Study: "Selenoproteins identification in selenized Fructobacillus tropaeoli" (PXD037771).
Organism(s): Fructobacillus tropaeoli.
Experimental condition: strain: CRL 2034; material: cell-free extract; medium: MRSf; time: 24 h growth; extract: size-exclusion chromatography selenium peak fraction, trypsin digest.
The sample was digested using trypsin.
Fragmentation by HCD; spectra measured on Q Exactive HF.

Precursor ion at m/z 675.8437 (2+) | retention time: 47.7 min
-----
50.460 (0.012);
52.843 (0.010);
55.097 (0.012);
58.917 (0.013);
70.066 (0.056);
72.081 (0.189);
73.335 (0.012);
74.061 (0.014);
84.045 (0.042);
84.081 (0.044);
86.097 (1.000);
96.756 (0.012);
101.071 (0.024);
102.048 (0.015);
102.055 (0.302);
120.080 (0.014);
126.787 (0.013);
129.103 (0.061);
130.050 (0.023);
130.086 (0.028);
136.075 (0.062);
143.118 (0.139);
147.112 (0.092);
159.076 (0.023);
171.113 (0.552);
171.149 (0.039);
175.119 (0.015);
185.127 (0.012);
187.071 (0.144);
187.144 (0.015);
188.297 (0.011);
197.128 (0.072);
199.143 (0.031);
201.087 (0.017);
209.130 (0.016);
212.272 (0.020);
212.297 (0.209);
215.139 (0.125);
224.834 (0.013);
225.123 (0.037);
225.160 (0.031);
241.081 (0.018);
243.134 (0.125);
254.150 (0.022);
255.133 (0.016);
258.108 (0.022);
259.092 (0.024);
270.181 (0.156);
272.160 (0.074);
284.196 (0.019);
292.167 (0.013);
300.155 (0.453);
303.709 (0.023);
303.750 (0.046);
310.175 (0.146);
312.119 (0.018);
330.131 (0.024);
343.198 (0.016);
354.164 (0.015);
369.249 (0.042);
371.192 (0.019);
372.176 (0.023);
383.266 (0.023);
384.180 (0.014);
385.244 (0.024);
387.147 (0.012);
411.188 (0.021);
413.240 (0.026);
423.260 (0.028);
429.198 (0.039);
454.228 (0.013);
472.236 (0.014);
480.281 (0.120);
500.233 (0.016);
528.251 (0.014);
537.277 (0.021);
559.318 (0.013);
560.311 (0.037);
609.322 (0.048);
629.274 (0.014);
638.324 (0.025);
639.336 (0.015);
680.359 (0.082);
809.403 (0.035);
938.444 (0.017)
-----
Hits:
1) LGELEEAEGLYK | 99%
Formula: C60H95N13O22
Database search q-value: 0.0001
Measured neutral mass: 1349.673 Da
Stretches of unproven order: L1-G2
Assigned peaks: 84.045 E-18 immonium; 84.081 K-17 immonium; 86.097 L/I immonium; 102.055 E immonium; 129.103 y1-18; 130.086 y1-17; 136.075 Y immonium; 143.118 a2; 147.112 y1; 159.076 internal GE-28; 171.113 b2; 187.071 internal GE; 201.087 internal EA; 215.139 internal EL-28; 225.123 internal EL-18; 241.081 internal EE-18; 243.134 internal EL; 258.108 internal AEG; 259.092 internal EE; 272.160 a3; 292.167 y2-18; 300.155 b3; 310.175 y2; 312.119 internal EEA-18; 330.131 internal EEA; 354.164 internal ELE-18; 371.192 internal AEGL; 372.176 internal ELE; 385.244 a4; 413.240 b4; 423.260 y3; 429.198 internal GELE; 480.281 y4; 609.322 y5; 680.359 y6; 809.403 y7; 938.444 y8
Apparently also in the isolation window: AVVVLTETGYAAR (2+), giving 175.119 y1; 270.181 b3; 369.249 b4; 537.277 y5; 638.324 y6